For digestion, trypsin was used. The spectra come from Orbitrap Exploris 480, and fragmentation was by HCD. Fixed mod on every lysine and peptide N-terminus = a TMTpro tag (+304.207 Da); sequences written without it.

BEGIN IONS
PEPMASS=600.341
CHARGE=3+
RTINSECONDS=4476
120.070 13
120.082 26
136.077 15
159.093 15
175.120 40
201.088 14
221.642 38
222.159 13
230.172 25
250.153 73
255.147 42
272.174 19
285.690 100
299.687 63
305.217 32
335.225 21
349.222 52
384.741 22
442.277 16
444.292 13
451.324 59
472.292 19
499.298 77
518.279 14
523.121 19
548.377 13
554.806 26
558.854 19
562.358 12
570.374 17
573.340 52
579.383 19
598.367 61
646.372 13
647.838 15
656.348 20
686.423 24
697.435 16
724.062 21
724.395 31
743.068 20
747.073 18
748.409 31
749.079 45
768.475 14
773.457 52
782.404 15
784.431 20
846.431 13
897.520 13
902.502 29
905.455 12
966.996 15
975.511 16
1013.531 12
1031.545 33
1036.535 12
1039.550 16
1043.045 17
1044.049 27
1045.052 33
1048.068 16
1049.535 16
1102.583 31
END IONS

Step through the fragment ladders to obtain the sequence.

The precursor, m/z 600.341 with charge state 3+, has neutral mass 1798.001 Da.

Beginning at water plus a proton (19.018), read the y ions from the C-terminus:
y1 175.120: +156.102 = R
y2 272.174: +97.054 = P
y4 472.292: +200.118 = a gap that may be L/I + S, or T + V (this step gives no order)
y5 573.340: +101.048 = T
y6 686.423: +113.083 = L/I
y7 773.457: +87.034 = S
y8 902.502: +129.045 = E
y9 1031.545: +129.043 = E
y10 1102.583: +71.038 = A
Difference between MH+ and the last y ion: 696.43 = a gap, not read here

b series, reading in from the N-terminus, initial value a proton (1.007):
b1 442.277: +441.270 = H with the terminal +304.21
b2 499.298: +57.021 = G
b3 598.367: +99.069 = V
b4 697.435: +99.068 = V
b5 768.475: +71.040 = A
b6 897.520: +129.045 = E

Result: HGVVAEESLT[gap 200.118]PR, incomplete where a mass is shown. I and L are not distinguished.

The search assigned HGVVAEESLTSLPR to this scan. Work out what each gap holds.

200.118: SL, 200.116 by calculation
Peptide mass: 1797.991 Da (calculated).

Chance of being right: 0.99
Matched peaks:
175.120  y1
201.088  internal AE
221.642  b1²⁺
250.153  b2²⁺
255.147  y2-NH3
272.174  y2
299.687  b3²⁺
305.217  whole tag
349.222  b4²⁺
384.741  b5²⁺
442.277  b1
472.292  y4
499.298  b2
570.374  a3
573.340  y5
598.367  b3
686.423  y6
697.435  b4
768.475  b5
773.457  y7
897.520  b6
902.502  y8
1013.531  y9-H2O
1031.545  y9
1102.583  y10